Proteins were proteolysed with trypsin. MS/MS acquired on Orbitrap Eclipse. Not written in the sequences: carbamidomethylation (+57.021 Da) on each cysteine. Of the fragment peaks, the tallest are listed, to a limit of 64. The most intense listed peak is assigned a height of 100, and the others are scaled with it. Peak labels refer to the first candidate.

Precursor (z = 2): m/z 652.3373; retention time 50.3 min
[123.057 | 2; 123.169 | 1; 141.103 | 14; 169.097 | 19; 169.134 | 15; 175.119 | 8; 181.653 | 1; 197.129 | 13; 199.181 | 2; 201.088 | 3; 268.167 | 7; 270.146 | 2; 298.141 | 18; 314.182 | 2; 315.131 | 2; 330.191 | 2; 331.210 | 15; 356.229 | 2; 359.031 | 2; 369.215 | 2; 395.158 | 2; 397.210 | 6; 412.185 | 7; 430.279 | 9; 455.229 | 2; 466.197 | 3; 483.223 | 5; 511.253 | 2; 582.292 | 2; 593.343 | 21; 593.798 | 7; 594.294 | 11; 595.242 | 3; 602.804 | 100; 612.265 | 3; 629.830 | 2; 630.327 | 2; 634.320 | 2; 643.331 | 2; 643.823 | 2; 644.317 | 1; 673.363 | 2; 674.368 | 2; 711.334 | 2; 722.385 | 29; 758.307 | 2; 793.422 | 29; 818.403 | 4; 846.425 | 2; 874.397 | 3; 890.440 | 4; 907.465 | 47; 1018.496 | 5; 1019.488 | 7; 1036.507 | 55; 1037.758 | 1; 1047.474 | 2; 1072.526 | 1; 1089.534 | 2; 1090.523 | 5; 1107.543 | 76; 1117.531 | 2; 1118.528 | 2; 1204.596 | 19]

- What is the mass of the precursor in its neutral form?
  A neutral mass of 1302.660 Da follows from (m/z − 1.00728) × 2.

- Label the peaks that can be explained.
  - y1, 175.119
- y3, 331.210
- y4, 430.279
- y5, 593.343
- y6, 722.385
- y7, 793.422
- y8, 907.465
- y9, 1036.507
- y10, 1107.543
- y11, 1204.596
- y11++, 602.804
- b2, 197.129
- b3, 268.167
- b4, 397.210
- b5, 511.253
- b6, 582.292
- b7, 711.334
- b8, 874.397
- y3-NH3, 314.182
- y8-NH3, 890.440
- y9-H2O, 1018.496
- y9-NH3, 1019.488
- y10-H2O, 1089.534
- y10-NH3, 1090.523
- y11-H2O++, 593.798
- y11-NH3++, 594.294
- a2, 169.134
- a4, 369.215
- precursor-H2O++, 643.331
- precursor-NH3++, 643.823
- int PA-CO, 141.103
- int PA, 169.097
- int AE, 201.088
- int PAE, 298.141
- int AEN, 315.131
- int PAEN, 412.185
- int PAENA, 483.223
- int PAENAE, 612.265

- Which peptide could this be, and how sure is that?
  VPAENAEYVGVR [0.99]